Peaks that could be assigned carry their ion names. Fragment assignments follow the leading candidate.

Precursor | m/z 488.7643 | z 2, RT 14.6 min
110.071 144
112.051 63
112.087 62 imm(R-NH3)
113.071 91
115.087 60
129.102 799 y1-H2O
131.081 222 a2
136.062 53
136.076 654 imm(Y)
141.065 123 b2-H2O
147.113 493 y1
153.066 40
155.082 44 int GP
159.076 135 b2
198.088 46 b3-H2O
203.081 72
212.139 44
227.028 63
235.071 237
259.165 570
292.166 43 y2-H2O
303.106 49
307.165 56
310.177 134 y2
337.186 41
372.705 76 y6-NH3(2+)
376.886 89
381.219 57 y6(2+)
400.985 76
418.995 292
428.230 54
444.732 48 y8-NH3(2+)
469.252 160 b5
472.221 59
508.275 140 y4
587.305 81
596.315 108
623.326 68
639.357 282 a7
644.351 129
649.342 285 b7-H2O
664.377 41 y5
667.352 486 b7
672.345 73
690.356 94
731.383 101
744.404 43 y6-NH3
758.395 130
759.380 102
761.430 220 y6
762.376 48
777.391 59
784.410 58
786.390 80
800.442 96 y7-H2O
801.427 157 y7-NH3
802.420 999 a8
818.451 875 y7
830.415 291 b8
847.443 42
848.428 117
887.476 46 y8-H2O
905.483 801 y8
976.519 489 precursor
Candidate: ASGPRPTYK (confidence 0.99)
Monoisotopic mass: 975.5138 Da
Mass error: +0.3 ppm
Share of listed intensity explained: 71%
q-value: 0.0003
From protein: Membrane cofactor protein (CD46, P15529)
Order taken from the database: P6-T7

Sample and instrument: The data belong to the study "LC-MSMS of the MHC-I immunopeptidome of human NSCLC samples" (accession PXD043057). Species sampled: Homo sapiens. Recorded for this sample: material: lung tumor tissue; clinical group: non-small cell lung carcinoma; extract: MHC class I immunoprecipitation (W6/32), eluted peptides. The peptides under study were measured in the absence of a protease digestion step. Instrument | orbitrap.